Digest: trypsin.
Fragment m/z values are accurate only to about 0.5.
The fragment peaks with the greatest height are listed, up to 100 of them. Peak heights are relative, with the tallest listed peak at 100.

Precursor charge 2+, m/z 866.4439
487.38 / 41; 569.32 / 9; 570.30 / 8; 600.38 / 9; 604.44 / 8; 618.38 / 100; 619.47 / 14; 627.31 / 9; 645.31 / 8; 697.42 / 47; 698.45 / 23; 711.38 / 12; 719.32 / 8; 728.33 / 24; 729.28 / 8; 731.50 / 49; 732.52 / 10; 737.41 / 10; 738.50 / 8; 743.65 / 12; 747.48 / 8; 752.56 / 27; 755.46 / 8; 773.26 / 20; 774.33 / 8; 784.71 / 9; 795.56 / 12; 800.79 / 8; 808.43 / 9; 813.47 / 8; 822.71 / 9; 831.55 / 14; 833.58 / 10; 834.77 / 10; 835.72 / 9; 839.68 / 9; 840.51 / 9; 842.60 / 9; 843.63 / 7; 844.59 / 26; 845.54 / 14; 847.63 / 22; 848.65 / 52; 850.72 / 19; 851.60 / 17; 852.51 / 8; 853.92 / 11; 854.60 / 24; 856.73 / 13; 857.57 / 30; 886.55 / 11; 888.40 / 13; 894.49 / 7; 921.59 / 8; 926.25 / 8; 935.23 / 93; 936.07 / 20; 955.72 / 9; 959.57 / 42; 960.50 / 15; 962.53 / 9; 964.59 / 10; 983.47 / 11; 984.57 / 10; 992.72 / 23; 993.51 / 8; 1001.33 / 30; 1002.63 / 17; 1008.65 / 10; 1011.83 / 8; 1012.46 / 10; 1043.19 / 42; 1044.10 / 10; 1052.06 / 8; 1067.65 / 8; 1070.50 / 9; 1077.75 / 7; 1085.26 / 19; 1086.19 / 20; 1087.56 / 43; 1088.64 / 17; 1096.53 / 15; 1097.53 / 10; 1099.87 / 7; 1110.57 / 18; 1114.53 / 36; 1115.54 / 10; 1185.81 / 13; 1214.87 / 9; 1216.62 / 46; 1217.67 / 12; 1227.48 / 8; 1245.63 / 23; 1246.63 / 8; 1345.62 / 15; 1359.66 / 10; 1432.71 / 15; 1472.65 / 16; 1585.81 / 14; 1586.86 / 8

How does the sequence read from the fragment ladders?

The neutral mass is 1730.873 Da for the 2+ precursor at m/z 866.4439.

Take water plus a proton (19.018) as the start and read the y series from the C-terminus:
y(n) 487.38: +468.36 = an unresolved gap
y(n) 618.38: +131.00 = M
y(n) 731.50: +113.12 = L/I
y(n) 844.59: +113.09 = L/I
y(n) 959.57: +114.98 = D
y(n) 1087.56: +127.99 = K/Q
y(n) 1216.62: +129.06 = E
y(n) 1345.62: +129.00 = E
y(n) 1432.71: +87.09 = S
Beyond the last y ion, up to the whole peptide (MH+): 299.17 = tentatively L/I + W, order unknown

b series from the N-terminal end, starting value H+ (1.007):
b(n) 645.31: +644.30 = an unresolved gap
b(n) 773.26: +127.95 = K/Q
b(n) 888.40: +115.14 = D
b(n) 1001.33: +112.93 = L/I
b(n) 1114.53: +113.20 = L/I
b(n) 1245.63: +131.10 = M
b(n) 1359.66: +114.03 = N
b(n) 1472.65: +112.99 = L/I
b(n) 1585.81: +113.16 = L/I
Difference between MH+ less water and the last b ion: 128.06 = K/Q

The steps fix [299.17 Da]SEE(K/Q)DLLMNLL(K/Q), where a mass stands for residues that they leave open. Leu and Ile weigh the same, so both are written L.

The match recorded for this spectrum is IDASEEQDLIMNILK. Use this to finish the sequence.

299.17: IDA, 299.148 by calculation
Total: 1730.876 Da calculated, 1730.873 Da from the precursor.

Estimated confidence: very strong, 99%
What each peak is:
ion	m/z
y4	487.38
y5	618.38
y5 isotope	619.47
b6-H2O	627.31
b6	645.31
y6	731.50
y6 isotope	732.52
y13++	752.56
b7-H2O	755.46
b7	773.26
b7 isotope	774.33
y7	844.59
y7 isotope	845.54
p-H2O++	857.57
b8	888.40
y8	959.57
y8 isotope	960.50
b9-H2O	983.47
b9	1001.33
y9	1087.56
y9 isotope	1088.64
b10-H2O	1096.53
b10	1114.53
b10 isotope	1115.54
y10	1216.62
y10 isotope	1217.67
b11-H2O	1227.48
b11	1245.63
b11 isotope	1246.63
y11	1345.62
b12	1359.66
y12	1432.71
b13	1472.65
b14	1585.81
b14 isotope	1586.86